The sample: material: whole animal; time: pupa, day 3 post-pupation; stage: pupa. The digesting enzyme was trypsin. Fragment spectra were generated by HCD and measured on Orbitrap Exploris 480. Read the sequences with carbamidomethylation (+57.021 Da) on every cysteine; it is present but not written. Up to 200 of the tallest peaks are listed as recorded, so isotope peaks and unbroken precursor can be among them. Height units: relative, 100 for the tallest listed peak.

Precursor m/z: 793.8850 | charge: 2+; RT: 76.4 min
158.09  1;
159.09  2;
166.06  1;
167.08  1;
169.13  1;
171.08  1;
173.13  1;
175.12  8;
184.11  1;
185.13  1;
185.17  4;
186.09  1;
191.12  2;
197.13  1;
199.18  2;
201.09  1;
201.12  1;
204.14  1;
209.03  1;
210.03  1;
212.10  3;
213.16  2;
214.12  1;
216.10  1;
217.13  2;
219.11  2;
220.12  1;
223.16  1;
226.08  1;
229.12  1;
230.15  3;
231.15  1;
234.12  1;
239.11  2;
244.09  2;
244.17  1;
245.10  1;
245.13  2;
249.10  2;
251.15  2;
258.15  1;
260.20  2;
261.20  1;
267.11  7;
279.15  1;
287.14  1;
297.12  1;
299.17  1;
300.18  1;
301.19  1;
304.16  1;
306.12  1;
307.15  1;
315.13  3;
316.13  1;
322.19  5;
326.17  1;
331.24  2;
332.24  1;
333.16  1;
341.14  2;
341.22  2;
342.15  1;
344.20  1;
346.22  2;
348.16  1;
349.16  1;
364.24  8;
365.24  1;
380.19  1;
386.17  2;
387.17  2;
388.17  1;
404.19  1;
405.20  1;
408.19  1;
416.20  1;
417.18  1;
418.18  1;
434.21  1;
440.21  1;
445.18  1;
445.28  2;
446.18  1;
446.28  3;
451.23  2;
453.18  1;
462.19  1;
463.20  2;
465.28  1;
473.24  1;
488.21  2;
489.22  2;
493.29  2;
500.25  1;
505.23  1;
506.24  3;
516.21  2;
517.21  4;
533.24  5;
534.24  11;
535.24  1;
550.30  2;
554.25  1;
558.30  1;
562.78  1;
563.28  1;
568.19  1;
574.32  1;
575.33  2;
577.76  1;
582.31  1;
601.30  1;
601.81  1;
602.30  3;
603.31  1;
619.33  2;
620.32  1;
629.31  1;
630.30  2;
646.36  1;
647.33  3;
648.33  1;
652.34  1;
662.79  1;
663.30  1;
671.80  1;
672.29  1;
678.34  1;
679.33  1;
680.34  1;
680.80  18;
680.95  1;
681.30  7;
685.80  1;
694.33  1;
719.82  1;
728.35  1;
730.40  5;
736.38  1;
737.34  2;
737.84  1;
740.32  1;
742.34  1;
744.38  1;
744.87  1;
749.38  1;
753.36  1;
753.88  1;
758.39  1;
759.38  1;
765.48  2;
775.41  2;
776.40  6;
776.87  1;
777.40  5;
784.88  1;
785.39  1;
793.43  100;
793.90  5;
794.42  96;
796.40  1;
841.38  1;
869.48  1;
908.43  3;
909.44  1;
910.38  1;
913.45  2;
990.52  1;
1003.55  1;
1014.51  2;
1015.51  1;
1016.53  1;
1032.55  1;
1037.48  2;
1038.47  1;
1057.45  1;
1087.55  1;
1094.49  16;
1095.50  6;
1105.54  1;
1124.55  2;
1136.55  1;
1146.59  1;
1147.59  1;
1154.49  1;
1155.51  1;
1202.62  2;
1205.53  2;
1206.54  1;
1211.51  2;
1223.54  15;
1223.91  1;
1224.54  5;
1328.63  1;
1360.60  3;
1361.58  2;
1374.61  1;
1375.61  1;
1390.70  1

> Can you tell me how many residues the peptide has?
Peptide length = 13 residues.

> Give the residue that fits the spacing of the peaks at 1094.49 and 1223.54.
The observed gap, 129.05, agrees with the residue mass of glutamate (E), 129.04.

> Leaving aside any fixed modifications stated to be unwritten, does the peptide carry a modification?
No, there is none to report.

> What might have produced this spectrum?
LLHEGEDGWVFER (secure, 99%)

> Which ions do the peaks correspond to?
y11++: 680.80
y9+: 1094.49
y10+: 1223.54
y1+: 175.12
b3+: 364.24
y11++ M+1: 681.30
y9+ M+1: 1095.50
y10+ M+1: 1224.54
y11+: 1360.60
y7+: 908.43
Imm-W: 159.09
b9+: 1037.48
y10-H2O+: 1205.53
a2+: 199.18
y3+: 451.23
y12++: 737.34
b3-H2O+: 346.22
b5+: 550.30
precursor-H2O++: 784.88
y11-H2O++: 671.80
y1-NH3+: 158.09
y10-H2O+ M+1: 1206.54
y3-NH3+: 434.21
LHE internal: 380.19
y5+: 736.38
y2-NH3+: 287.14
b10+: 1136.55
HEGE internal: 453.18
y2+: 304.16
y12-H2O++: 728.35
y12++ M+1: 737.84
b3+ M+1: 365.24